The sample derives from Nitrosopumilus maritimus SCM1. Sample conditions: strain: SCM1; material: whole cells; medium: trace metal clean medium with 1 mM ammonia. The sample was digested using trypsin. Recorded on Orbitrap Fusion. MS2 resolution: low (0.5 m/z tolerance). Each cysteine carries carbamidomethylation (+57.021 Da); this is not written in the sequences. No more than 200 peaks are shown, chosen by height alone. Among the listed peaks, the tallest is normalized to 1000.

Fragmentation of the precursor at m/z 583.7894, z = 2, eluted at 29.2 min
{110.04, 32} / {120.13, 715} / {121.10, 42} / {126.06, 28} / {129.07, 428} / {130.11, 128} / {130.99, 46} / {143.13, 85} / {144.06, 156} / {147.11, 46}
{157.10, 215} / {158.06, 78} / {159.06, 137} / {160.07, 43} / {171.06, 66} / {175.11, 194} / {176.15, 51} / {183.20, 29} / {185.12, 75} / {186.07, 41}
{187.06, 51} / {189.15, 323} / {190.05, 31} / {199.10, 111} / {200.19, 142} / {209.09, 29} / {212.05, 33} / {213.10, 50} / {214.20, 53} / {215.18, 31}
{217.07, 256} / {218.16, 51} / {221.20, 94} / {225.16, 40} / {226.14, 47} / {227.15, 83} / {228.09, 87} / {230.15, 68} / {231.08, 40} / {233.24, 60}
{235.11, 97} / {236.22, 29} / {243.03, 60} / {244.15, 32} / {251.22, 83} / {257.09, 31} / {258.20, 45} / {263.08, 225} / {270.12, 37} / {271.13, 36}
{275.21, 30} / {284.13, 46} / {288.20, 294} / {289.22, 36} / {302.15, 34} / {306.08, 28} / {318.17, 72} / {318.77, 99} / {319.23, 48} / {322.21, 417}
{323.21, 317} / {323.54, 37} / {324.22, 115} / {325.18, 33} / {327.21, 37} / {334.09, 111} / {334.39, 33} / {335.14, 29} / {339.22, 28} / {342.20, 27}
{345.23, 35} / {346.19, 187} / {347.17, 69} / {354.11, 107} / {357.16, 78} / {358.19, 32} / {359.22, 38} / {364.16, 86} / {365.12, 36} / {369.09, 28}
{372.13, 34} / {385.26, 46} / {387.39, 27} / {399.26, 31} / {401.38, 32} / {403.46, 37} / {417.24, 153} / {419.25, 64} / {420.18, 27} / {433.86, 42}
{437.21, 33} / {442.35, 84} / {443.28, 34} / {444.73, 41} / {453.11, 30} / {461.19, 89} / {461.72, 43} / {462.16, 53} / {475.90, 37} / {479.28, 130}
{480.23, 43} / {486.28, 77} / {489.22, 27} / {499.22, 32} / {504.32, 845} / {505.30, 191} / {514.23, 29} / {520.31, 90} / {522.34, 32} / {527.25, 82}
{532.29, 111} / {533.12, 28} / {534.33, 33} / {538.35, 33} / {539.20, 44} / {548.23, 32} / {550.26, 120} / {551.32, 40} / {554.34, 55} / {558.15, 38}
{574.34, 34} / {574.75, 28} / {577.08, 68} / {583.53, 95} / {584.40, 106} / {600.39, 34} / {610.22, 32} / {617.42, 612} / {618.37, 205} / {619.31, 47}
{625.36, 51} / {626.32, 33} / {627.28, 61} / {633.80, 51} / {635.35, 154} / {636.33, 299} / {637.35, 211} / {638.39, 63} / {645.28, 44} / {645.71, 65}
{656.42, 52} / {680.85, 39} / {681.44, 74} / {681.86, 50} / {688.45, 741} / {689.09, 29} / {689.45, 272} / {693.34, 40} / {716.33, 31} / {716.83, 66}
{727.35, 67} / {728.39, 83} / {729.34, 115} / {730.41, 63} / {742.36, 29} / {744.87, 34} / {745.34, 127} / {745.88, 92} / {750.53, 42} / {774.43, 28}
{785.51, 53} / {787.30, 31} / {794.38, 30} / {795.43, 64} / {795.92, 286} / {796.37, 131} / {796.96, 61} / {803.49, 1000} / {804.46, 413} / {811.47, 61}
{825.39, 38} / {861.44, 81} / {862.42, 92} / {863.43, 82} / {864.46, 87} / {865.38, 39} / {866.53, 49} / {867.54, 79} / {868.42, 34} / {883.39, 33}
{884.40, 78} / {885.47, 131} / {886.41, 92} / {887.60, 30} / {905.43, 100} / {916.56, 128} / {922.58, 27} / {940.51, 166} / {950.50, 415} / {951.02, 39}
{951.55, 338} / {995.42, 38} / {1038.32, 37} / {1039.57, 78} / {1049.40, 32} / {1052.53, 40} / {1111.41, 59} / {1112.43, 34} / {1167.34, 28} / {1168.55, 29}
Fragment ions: y1 = 175.11, y2 = 288.20, y3 = 417.24, y4 = 504.32, y5 = 617.42, y6 = 688.45, y7 = 803.49, y8 = 950.50, b2 = 217.07, b3 = 364.16, b4 = 479.28, b5 = 550.26, y1-H2O = 157.10, y3-H2O = 399.26, y4-H2O = 486.28, y5-NH3 = 600.39, b2-H2O = 199.10, b3-H2O = 346.19, b4-H2O = 461.19, b5-H2O = 532.29, b6-H2O = 645.28, b8-H2O = 861.44, a2 = 189.15, a6 = 635.35, immonium F = 120.13, b4 13C = 480.23, y4 13C = 505.30, b5-H2O 13C = 533.12, b5 13C = 551.32, y5 13C = 618.37, y7 13C = 804.46
Top candidate: DTFDAISEIR 99%
Formula: C50H79N13O19 | Theoretical neutral mass: 1165.5615 Da | Intensity explained: 40% | From protein: Lysine biosynthesis enzyme LysX (Nmar_1288, A9A1K5) | Residues: 148-157 | Taxon: Nitrosopumilus maritimus | Measured neutral mass: 1165.564 Da | Residues the ladder does not order: D1-T2